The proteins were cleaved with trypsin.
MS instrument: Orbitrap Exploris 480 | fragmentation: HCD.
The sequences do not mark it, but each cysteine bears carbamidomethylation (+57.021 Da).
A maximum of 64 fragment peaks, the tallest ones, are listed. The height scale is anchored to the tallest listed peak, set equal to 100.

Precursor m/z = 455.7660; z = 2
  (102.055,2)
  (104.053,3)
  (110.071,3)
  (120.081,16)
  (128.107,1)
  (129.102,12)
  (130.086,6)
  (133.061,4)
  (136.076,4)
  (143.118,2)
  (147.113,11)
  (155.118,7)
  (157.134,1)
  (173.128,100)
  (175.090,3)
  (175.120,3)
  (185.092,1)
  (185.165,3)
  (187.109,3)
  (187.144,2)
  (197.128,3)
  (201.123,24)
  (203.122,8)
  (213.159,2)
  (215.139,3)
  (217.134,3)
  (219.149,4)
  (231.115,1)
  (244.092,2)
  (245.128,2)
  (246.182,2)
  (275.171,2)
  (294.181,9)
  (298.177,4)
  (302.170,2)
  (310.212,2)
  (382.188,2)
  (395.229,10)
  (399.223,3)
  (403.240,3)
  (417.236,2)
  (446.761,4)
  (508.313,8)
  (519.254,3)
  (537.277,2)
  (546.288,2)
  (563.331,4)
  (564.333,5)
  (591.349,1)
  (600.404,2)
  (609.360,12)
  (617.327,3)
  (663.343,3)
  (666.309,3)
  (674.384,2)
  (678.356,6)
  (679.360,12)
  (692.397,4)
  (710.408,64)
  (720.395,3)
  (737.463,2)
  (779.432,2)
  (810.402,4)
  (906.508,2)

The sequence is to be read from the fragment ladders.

The 2+ precursor at m/z 455.7660 corresponds to a neutral mass of 909.517 Da.

For the y series, read from the C-terminus and start from water plus a proton (19.018):
y1 147.113: +128.095 = K
y2 294.181: +147.068 = F
y3 395.229: +101.048 = T
y4 508.313: +113.084 = L/I
y5 609.360: +101.047 = T
y6 710.408: +101.048 = T
Whole peptide (MH+) minus the last y ion: 200.12 = a gap consistent with L/I + S, or T + V

Beginning at a proton (1.007), read the b ions from the N-terminus:
b2 201.123: +200.116 = a gap consistent with L/I + S, or T + V
b3 302.170: +101.047 = T

So far the sequence reads [gap 200.116]TTLTFK, with masses in place of the unread parts. I and L are not distinguished.

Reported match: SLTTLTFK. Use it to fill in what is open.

Gap 200.116 -> SL (200.116)
The peptide's calculated mass is 909.517 Da.

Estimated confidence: very strong, 99%
Fragment ions: {"y1": 147.113, "y2": 294.181, "y3": 395.229, "y4": 508.313, "y5": 609.360, "y6": 710.408, "b2": 201.123, "b3": 302.170, "y1-H2O": 129.102, "y1-NH3": 130.086, "y5-H2O": 591.349, "y6-H2O": 692.397, "y7-H2O²⁺": 403.240, "a2": 173.128, "p-H2O²⁺": 446.761, "internal LT-CO": 187.144, "internal LT-H2O": 197.128, "internal LT": 215.139, "internal TTLT": 417.236, "immonium F": 120.081}